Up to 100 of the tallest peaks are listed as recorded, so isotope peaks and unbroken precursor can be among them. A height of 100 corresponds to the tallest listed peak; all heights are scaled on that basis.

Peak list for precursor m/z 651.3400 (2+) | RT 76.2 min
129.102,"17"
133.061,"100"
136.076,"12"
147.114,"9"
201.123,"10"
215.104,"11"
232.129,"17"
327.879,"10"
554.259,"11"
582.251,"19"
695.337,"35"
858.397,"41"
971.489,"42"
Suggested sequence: VTDEHIYLVVN (prob. 99%)
PTMs: none
Chemical formula: C59H92N14O19
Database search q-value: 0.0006
Observed mass: 1300.665 Da
Termini: one end was not made by the enzyme
Stretches of unproven order: V1-T2, D3-H5
Annotation:
133.061  y(1)
136.076  immonium Y
201.123  b(2)
215.104  y(2)-NH3
232.129  y(2)
554.259  a(5)
582.251  b(5)
695.337  b(6)
858.397  b(7)
971.489  b(8)

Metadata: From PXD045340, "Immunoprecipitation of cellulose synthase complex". Biological source: Arabidopsis thaliana. Sample details: material: seedlings; genotype: expressing LTi6b-GFP; treatment: control bait LTi6b-GFP; time: 10 days old; extract: GFP-Trap immunoprecipitation, on-bead trypsin digest. Digestion enzyme: trypsin. These are HCD spectra acquired on Q Exactive.